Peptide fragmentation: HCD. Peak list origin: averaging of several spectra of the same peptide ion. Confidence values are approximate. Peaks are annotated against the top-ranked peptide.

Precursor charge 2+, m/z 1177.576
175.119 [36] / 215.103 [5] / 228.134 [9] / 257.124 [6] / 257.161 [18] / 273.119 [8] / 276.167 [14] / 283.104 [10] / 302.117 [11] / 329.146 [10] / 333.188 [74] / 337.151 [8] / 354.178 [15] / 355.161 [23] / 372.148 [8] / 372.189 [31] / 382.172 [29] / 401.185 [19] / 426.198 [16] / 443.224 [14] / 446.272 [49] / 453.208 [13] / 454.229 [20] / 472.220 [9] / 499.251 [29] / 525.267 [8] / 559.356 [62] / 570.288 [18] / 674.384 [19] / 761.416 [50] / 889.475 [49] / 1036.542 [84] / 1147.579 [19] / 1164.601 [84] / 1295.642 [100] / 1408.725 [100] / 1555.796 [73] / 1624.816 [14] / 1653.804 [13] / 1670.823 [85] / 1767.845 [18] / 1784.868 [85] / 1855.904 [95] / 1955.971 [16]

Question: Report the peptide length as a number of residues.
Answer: 22 residues in total.

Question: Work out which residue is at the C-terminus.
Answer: Arginine, symbol R.

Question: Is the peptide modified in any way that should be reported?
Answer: Yes (deamidation on N9).

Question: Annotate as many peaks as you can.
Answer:
y1 +R	175.119
y2 +T	276.167
y3 +G	333.188
y4 +L	446.272
y5 +I	559.356
y6 +D	674.384
y7 +S	761.416
y8 +Q	889.475
y9 +F	1036.542
y10 +Q	1164.601
y11 +M	1295.642
y12 +L	1408.725
y13 +F	1555.796
y14 +N[Deamidated]	1670.823
y15 +N	1784.868
y16 +A	1855.904
b2 +VD	215.103
b4 +GG	329.146
b6 +AV	499.251
b7 +A	570.288
y10-NH3	1147.579
y14-NH3	1653.804
y15-NH3	1767.845
b5-H2O	382.172
int(GAV)	228.134

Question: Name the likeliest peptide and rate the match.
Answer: VDGGAVANN[Deamidated]FLMQFQSDILGTR
ID confidence: firm
Other candidates: -

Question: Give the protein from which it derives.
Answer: Glycerol kinase (glpK, P0A6F3), residues 409 to 430.

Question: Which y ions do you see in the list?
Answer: y1, y2, y3, y4, y5, y6, y7, y8, y9, y10, y11, y12, y13, y14, y15 and y16.

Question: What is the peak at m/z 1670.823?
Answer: For m/z 1670.823, the assignment is y14: the last 14 residues (NFLMQFQSDILGTR), charge 1+.